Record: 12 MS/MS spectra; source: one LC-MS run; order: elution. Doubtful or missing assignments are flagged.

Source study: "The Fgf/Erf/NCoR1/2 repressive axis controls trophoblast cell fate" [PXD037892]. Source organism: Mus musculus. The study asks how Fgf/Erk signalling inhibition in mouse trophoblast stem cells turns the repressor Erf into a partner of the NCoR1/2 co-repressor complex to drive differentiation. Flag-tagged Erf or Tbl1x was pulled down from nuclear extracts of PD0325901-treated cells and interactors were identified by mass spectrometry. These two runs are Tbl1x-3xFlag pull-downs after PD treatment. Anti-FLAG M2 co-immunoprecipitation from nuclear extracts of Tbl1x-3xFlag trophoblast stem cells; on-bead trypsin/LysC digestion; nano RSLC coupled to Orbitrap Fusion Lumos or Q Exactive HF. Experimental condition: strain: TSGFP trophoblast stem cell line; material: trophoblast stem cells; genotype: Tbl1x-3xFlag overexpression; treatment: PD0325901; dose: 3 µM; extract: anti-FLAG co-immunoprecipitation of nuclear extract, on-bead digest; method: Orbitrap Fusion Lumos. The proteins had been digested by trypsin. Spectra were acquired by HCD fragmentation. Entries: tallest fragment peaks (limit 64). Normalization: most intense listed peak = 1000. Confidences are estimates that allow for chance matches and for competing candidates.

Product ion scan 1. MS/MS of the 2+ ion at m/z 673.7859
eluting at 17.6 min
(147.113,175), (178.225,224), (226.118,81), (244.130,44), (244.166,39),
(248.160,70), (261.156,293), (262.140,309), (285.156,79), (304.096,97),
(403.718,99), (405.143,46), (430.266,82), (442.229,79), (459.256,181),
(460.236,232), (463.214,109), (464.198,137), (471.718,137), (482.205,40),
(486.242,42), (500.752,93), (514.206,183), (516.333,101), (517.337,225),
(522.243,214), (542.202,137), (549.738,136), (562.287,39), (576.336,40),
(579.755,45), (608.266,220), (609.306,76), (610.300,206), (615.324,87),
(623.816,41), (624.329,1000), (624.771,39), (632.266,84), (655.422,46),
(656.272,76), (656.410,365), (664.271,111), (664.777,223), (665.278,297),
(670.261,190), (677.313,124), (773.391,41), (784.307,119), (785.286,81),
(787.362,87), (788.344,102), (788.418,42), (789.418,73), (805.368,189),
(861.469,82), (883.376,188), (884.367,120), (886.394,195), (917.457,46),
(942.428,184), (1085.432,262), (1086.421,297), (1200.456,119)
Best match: MGDTHQNVSDN[Deamidated]K
Match confidence: 90%
Other possibilities: MGDTHQN[Deamidated]VSDNK (prob. 10%)
The doubt is over which residue is modified.
Chemical formula: C52H83N17O23S
Matched intensity: 42%
Protein: E3 ubiquitin-protein ligase TRIM21 (Trim21, Q62191)
Peak annotations (best match): 147.113 = y1; 244.130 = y2-H2O; 262.140 = y2; 304.096 = b3; 405.143 = b4; 464.198 = y4; 471.718 = y8++; 514.206 = a5; 522.243 = y9++; 542.202 = b5; 579.755 = y10++; 608.266 = y11++; 664.777 = precursor-H2O++; 665.278 = precursor-NH3++; 670.261 = b6; 677.313 = y6; 784.307 = b7; 787.362 = y7-H2O; 788.344 = y7-NH3; 805.368 = y7; 883.376 = b8; 942.428 = y8; 1085.432 = b10; 1200.456 = b11

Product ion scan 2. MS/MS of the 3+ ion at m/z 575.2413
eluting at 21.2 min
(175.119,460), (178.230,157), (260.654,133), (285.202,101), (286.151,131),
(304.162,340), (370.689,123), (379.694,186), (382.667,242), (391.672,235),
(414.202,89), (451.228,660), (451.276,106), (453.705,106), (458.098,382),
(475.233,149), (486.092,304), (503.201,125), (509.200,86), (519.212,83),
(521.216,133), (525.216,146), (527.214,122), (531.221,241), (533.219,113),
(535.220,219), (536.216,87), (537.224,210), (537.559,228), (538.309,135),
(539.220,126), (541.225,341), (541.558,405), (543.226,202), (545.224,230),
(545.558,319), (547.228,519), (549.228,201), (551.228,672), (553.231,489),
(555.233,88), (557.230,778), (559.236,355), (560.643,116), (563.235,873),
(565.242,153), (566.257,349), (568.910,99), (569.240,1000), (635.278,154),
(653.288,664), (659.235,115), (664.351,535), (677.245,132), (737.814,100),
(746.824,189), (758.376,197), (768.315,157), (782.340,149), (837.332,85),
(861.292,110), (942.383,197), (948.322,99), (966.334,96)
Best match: RKPSSSDSSDSDFER with an aluminium ion in place of three protons (+23.958 Da) (unlocalised)
Match confidence: 90%
Protein: DNA topoisomerase 2-alpha (Top2a, Q01320)
Peak annotations: 175.119 = y1; 285.202 = b2; 286.151 = y2-H2O; 304.162 = y2; 370.689 = b7-H2O++; 379.694 = b7++; 414.202 = b8-H2O++; 451.228 = y3; 451.276 = b4-H2O; 527.214 = b10-H2O++; 536.216 = b10++; 538.309 = b5-H2O; 549.228 = y4-NH3; 566.257 = y4; 569.240 = precursor-H2O+++; 635.278 = y5-H2O; 653.288 = y5; 758.376 = b7; 861.292 = y7-H2O; 948.322 = y8-H2O; 966.334 = y8

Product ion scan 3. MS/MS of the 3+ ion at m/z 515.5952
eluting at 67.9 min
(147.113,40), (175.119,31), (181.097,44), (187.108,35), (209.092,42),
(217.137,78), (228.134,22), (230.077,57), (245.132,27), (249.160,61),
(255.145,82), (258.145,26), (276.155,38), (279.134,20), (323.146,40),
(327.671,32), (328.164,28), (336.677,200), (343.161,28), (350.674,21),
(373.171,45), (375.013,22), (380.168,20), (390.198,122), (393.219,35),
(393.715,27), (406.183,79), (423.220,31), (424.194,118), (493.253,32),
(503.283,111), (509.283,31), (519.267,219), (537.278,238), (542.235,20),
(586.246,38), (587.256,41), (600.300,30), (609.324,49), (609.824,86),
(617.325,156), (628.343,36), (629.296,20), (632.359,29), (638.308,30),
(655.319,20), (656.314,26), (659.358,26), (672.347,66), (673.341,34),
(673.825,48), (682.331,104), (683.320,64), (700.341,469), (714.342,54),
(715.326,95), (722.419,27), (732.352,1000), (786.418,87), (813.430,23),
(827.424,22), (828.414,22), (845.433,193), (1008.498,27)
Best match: ANHTIYIN[Deamidated]NLNEK
Match confidence: 98%
Chemical formula: C67H105N19O23
Matched intensity: 71%
Protein: U1 small nuclear ribonucleoprotein A (Snrpa, Q62189)
Peak annotations: 147.113 = y1; 228.134 = internal NL; 230.077 = internal N[Deamidated]N; 258.145 = y2-H2O; 276.155 = y2; 323.146 = b3; 343.161 = internal IN[Deamidated]N; 350.674 = b6++; 373.171 = y3-NH3; 390.198 = y3; 406.183 = b4-H2O; 423.220 = y7++; 424.194 = b4; 503.283 = y4; 509.283 = a5; 519.267 = b5-H2O; 537.278 = b5; 600.300 = y5-NH3; 617.325 = y5; 672.347 = a6; 682.331 = b6-H2O; 683.320 = b6-NH3; 700.341 = b6; 714.342 = y6-H2O; 715.326 = y6-NH3; 732.352 = y6; 813.430 = b7; 827.424 = y7-H2O; 828.414 = y7-NH3; 845.433 = y7; 1008.498 = y8

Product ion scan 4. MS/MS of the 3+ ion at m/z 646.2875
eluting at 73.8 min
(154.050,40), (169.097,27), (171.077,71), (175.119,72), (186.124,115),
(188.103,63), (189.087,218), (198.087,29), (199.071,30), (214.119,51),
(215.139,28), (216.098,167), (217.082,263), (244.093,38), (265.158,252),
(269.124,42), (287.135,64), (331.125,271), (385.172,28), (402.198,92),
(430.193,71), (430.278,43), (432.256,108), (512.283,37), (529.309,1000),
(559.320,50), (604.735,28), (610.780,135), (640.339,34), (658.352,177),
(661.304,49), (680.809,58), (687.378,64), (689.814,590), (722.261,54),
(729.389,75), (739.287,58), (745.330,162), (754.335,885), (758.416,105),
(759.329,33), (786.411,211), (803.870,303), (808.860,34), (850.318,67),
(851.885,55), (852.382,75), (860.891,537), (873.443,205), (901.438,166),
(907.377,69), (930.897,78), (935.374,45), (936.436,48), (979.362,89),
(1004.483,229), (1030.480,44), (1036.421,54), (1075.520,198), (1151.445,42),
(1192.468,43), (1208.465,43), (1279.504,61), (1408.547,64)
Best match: not identified

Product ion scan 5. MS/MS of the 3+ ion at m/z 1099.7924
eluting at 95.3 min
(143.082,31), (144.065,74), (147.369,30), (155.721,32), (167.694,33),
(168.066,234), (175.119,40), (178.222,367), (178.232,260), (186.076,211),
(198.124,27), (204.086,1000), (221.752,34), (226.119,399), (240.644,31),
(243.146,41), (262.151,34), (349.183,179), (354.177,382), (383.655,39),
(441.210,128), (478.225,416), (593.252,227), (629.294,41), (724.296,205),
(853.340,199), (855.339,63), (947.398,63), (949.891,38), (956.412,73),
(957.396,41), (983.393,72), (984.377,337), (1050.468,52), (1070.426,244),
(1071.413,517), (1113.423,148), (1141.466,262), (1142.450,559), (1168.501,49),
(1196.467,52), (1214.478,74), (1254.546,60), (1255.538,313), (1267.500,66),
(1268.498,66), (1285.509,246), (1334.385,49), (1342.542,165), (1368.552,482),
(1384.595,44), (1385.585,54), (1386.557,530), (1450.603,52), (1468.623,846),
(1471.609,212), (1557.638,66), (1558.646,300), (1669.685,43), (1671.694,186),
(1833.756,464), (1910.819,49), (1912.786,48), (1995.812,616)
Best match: SMANEANHEETATPQQSSELASMEMN[Deamidated]ESSR
Match confidence: 99%
Chemical formula: C128H205N39O57S3
Matched intensity: 58%
Protein: Nuclear receptor corepressor 2 (Ncor2, Q9WU42)
Peak annotations: 175.119 = y1; 198.124 = internal PQ-CO; 226.119 = internal PQ; 262.151 = y2; 349.183 = y3; 354.177 = internal PQQ; 441.210 = internal PQQS; 478.225 = y4; 593.252 = y5; 724.296 = y6; 853.340 = y7; 855.339 = b8; 947.398 = y17-H2O++; 956.412 = y17++; 957.396 = b18++; 984.377 = b9; 1071.413 = y9; 1113.423 = b10; 1142.450 = y10; 1196.467 = b11-H2O; 1214.478 = b11; 1255.538 = y11; 1267.500 = b12-H2O; 1268.498 = b12-NH3; 1285.509 = b12; 1368.552 = b13-H2O; 1384.595 = y12; 1386.557 = b13; 1471.609 = y13; 1558.646 = y14; 1669.685 = y15-NH3; 1995.812 = y18-NH3

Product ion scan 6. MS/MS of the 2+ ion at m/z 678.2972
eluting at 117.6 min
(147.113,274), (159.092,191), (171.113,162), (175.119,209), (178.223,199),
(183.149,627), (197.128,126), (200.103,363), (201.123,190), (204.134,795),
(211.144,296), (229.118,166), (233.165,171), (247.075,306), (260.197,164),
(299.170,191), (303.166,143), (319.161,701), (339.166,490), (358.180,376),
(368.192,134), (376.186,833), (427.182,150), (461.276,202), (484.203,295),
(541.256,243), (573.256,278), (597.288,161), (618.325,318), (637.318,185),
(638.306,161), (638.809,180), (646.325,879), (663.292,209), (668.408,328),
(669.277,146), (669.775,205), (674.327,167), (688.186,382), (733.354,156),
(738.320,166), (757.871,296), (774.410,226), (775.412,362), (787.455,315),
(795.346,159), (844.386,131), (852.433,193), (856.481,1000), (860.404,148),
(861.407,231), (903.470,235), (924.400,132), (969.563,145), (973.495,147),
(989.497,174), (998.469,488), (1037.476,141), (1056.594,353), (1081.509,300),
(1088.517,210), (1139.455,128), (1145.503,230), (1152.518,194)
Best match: unidentified

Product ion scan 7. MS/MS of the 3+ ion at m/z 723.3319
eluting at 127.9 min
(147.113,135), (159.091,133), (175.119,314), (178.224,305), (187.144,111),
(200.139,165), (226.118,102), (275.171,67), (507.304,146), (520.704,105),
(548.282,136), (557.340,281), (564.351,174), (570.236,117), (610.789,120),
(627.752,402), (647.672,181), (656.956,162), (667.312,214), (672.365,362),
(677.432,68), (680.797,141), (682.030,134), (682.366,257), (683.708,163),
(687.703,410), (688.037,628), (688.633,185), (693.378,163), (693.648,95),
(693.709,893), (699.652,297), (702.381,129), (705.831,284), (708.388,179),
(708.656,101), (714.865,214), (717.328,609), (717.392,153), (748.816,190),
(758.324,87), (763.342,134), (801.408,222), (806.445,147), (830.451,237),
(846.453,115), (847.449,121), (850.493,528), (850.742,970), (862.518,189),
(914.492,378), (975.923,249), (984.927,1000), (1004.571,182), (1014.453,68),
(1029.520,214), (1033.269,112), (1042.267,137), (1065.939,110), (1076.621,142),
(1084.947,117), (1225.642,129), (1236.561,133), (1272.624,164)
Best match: no reliable match

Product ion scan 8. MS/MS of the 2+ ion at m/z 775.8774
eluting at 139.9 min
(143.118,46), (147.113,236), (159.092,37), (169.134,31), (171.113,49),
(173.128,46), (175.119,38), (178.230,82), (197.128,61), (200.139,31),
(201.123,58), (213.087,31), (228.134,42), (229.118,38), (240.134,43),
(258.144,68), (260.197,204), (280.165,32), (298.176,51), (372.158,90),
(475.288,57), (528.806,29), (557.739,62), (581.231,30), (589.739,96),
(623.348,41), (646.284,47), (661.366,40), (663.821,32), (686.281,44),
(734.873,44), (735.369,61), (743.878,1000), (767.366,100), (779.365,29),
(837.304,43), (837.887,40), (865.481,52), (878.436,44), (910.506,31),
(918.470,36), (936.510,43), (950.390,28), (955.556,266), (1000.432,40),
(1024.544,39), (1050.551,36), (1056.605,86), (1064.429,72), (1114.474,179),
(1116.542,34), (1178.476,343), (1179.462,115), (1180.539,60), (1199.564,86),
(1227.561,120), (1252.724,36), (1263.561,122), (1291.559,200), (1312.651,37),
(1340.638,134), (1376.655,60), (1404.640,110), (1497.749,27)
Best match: GISLN[Deamidated]M[Oxidation]EQWSQLK
Match confidence: 95%
Chemical formula: C67H107N17O23S
Matched intensity: 47%
Protein: Activated RNA polymerase II transcriptional coactivator p15 (Sub1, P11031)
Peak annotations: 143.118 = a2; 147.113 = y1; 159.092 = imm(W); 171.113 = b2; 240.134 = b3-H2O; 258.144 = b3; 260.197 = y2; 475.288 = y4; 661.366 = y5; 743.878 = precursor-CH4SO++; 767.366 = precursor-NH3++; 918.470 = y7; 1180.539 = y9; 1227.561 = b11-CH4SO; 1263.561 = a11; 1291.559 = b11; 1376.655 = a12; 1404.640 = b12

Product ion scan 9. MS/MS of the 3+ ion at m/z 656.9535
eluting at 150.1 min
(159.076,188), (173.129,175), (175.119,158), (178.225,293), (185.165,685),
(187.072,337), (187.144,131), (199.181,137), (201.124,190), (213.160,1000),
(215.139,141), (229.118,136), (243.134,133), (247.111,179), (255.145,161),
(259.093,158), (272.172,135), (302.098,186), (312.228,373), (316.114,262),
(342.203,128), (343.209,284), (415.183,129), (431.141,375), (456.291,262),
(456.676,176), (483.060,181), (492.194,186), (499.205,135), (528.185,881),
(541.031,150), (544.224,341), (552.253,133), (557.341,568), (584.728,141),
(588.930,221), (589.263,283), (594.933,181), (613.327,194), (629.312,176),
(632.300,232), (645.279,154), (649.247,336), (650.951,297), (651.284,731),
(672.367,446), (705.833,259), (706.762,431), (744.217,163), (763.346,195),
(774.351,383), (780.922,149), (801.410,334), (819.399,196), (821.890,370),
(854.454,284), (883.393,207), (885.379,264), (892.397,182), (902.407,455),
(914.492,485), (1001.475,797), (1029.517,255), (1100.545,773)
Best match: GEEQDFPVDLEDTIAPR with a calcium ion in place of two protons (+37.947 Da); the site is not settled
Match confidence: 90%
Protein: DNA topoisomerase 2-alpha (Top2a, Q01320)
Peak annotations: 159.076 = a2; 175.119 = y1; 187.072 = b2; 255.145 = y2-NH3; 272.172 = y2; 316.114 = b3; 343.209 = y3; 456.291 = y4; 557.341 = y5; 594.933 = y15+++; 613.327 = y11++; 650.951 = precursor-H2O+++; 651.284 = precursor-NH3+++; 672.367 = y6; 744.217 = b6; 763.346 = y13++; 801.410 = y7; 914.492 = y8; 1029.517 = y9

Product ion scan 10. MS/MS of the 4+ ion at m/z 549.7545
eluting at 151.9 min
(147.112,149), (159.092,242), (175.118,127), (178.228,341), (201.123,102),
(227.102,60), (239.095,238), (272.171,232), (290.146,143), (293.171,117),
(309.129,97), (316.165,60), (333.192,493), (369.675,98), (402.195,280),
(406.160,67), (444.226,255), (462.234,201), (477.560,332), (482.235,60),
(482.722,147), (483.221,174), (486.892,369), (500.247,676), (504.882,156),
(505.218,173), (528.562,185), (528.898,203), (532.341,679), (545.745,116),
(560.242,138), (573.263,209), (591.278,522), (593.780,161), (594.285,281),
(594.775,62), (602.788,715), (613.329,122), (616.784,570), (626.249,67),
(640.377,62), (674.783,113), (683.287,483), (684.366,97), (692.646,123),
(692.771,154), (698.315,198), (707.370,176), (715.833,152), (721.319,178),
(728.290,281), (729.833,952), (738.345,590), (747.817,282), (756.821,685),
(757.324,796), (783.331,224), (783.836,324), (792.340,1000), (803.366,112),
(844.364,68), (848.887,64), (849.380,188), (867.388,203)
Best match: no reliable match

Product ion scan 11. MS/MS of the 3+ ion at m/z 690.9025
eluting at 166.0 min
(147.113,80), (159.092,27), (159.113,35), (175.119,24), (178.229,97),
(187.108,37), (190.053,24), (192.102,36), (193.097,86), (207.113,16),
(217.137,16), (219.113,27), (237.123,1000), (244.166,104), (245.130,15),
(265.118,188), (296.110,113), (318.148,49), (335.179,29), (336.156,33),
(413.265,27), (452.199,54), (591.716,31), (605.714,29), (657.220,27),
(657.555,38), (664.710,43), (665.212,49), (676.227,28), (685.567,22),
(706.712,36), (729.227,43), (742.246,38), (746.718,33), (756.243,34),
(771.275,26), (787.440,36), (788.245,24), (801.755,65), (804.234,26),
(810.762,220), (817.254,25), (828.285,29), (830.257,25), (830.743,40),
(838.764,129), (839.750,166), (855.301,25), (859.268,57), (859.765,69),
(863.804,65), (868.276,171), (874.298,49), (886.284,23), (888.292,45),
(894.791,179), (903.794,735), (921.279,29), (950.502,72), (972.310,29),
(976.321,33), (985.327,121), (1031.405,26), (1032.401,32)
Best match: TYADYESVNEC[Methylthio]MEGVC[Methylthio]K + a calcium ion in place of two protons (+37.947 Da) (site open)
Match confidence: 90%
Protein: Enhancer of rudimentary homolog (Erh, P84089)
Peak annotations: 147.113 = y1; 159.113 = internal SV-CO; 187.108 = internal SV; 237.123 = a2; 265.118 = b2; 296.110 = y2; 318.148 = b3-H2O; 336.156 = b3; 452.199 = y4; 657.220 = y16+++; 657.555 = y16+++ iso1; 729.227 = y12++; 801.755 = y13-H2O++; 810.762 = y13++; 859.268 = y14-H2O++; 859.765 = y14-NH3++; 894.791 = y15-H2O++; 903.794 = y15++; 972.310 = y8-H2O; 976.321 = y16-H2O++; 985.327 = y16++

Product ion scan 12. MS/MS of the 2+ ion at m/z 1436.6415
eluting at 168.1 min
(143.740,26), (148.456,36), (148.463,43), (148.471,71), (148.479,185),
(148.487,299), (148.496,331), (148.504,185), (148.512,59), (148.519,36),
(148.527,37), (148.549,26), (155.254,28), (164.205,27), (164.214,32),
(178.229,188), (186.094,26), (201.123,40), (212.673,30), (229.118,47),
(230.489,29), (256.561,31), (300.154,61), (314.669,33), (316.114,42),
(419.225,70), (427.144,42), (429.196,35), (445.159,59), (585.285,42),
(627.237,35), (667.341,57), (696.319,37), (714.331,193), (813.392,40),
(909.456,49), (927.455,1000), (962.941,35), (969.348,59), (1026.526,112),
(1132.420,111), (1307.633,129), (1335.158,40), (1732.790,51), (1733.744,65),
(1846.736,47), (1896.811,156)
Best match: VEAEDLGVYYC[Trioxidation]FQGSHVPYTFGGGTK
Match confidence: 40%
Peak annotations: 201.123 = a2; 229.118 = b2; 300.154 = b3; 316.114 = internal AED; 419.225 = y5; 429.196 = b4; 667.341 = y7; 696.319 = b7-H2O; 714.331 = b7; 813.392 = b8; 909.456 = y9-H2O; 927.455 = y9; 1026.526 = y10; 1307.633 = y13; 1733.744 = y16; 1846.736 = b16; 1896.811 = y17